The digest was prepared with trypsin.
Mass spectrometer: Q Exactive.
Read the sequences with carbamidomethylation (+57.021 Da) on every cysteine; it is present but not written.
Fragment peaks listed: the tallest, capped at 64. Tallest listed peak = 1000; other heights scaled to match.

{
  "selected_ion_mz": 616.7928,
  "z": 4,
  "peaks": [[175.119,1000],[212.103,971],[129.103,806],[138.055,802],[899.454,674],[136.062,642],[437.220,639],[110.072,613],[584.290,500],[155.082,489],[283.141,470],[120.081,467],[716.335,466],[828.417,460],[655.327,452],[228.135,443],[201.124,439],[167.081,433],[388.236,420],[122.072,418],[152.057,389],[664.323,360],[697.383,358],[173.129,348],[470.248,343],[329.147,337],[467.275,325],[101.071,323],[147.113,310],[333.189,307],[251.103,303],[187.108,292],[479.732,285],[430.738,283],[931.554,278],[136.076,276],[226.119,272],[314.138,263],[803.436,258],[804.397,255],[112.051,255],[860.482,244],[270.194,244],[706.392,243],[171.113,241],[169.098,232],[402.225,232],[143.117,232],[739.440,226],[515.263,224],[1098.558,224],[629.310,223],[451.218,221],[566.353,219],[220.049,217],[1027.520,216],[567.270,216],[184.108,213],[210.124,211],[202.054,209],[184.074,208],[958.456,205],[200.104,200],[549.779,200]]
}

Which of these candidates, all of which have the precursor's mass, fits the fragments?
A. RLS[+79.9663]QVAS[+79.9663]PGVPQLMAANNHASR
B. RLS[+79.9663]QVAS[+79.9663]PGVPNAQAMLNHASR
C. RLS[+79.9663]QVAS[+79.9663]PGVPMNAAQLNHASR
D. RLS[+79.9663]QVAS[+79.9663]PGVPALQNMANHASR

Best fit: B

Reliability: probable, 90%
Matched peaks:
immonium Q: 101.071
immonium H: 110.072
y1: 175.119
b2: 270.194
internal PNA: 283.141
y3: 333.189
y12 3+: 437.220
b8-H3PO4 2+: 451.218
b4-H3PO4: 467.275
y4: 470.248
b9-H3PO4 2+: 479.732
y10 2+: 549.779
y5-NH3: 567.270
y5: 584.290
y12 2+: 655.327
b5: 664.323
y6: 697.383
y7: 828.417
y8: 899.454
b9-H3PO4: 958.456
y9: 1027.520
y10: 1098.558